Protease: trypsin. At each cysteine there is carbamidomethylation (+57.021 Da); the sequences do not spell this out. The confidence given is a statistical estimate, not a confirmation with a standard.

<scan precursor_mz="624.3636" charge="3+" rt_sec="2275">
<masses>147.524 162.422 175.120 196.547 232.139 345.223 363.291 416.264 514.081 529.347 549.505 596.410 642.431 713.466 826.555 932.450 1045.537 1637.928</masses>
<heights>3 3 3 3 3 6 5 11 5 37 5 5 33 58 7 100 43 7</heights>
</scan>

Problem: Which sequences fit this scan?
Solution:
  LRPSSFEDIIAIIALGR | 99%

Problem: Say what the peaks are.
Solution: 175.120 (y1), 232.139 (y2), 345.223 (y3), 416.264 (y4), 529.347 (y5), 642.431 (y6), 713.466 (y7), 826.555 (y8), 932.450 (b8), 1045.537 (b9)

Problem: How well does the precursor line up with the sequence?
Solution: The calculated m/z equals 624.3632; accordingly, the error equals +0.7 ppm.